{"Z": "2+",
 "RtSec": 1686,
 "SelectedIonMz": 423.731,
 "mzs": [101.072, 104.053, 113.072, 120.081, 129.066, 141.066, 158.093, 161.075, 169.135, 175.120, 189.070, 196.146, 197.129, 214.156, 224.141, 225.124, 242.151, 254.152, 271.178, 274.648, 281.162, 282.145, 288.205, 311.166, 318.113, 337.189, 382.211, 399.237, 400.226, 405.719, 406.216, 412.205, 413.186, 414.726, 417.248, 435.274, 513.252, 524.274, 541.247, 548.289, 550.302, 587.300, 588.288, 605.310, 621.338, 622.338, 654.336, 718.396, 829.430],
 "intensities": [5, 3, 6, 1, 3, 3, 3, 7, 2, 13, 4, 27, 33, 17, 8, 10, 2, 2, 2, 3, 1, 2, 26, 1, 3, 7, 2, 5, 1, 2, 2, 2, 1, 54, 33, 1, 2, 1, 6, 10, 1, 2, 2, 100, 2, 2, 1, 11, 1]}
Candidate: QLGMELR
ID confidence: 99%
Mods: none; Calculated monoisotopic mass: 845.4429 Da; Explained intensity: 77%; Cleavages seen: 6 of 6; Measured neutral mass: 845.447 Da; Order not shown by the fragments: none
Labelled peaks: {"a1": 101.072, "immonium M": 104.053, "y1-NH3": 158.093, "int GM-CO": 161.075, "y1": 175.120, "int GM": 189.070, "a2": 214.156, "b2-H2O": 224.141, "b2-NH3": 225.124, "b2": 242.151, "a3": 271.178, "y4^2": 274.648, "b3-H2O": 281.162, "b3-NH3": 282.145, "y2": 288.205, "int GME": 318.113, "y3-H2O": 399.237, "b4-H2O": 412.205, "b4-NH3": 413.186, "parent-H2O^2": 414.726, "y3": 417.248, "b5-H2O": 541.247, "y4": 548.289, "y5-H2O": 587.300, "y5-NH3": 588.288, "y5": 605.310, "b6-H2O": 654.336, "y6": 718.396}

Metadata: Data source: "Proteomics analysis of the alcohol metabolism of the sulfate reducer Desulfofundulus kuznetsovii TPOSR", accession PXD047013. Taxonomy: Desulfofundulus sp. TPOSR. Sample details: strain: TPOSR (DSM 110707); genome: GCF_011393055.1; material: cells; treatment: methanol (20 mM) as electron donor; time: mid-exponential phase. The proteins had been digested by trypsin. Data were collected with HCD fragmentation on Orbitrap Exploris 480.